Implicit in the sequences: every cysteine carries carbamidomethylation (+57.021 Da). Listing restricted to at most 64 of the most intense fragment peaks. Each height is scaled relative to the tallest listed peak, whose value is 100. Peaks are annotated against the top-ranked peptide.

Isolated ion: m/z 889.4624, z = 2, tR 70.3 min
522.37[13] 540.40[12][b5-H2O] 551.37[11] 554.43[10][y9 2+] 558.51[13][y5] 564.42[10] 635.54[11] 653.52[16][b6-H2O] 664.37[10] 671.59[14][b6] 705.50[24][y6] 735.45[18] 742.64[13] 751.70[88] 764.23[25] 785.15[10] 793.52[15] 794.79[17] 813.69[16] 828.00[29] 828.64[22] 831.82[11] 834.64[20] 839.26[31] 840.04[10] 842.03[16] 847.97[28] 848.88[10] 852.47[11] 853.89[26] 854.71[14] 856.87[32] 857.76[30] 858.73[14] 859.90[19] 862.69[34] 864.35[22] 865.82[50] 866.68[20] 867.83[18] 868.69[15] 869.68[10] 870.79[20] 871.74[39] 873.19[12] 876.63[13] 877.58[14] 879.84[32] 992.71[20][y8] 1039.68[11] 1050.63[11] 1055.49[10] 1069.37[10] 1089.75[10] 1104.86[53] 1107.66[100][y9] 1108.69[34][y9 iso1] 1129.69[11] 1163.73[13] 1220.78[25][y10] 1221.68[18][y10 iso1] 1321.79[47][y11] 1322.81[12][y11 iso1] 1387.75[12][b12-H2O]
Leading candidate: EEVVTIDTWM[+15.9949]QGLLK (confidence 0.60)
Observed mass: 1776.910 Da

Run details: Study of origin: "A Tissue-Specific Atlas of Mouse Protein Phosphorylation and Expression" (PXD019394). The sample was prepared from Mus musculus. Recorded for this sample: run type: fraction series; material: brain; extract: whole proteome, in-gel tryptic digest; fraction: 11. Digestion of the proteins employed trypsin. MS instrument: LTQ Orbitrap | fragmentation: CID. Expect fragment mass errors of up to 0.5 m/z.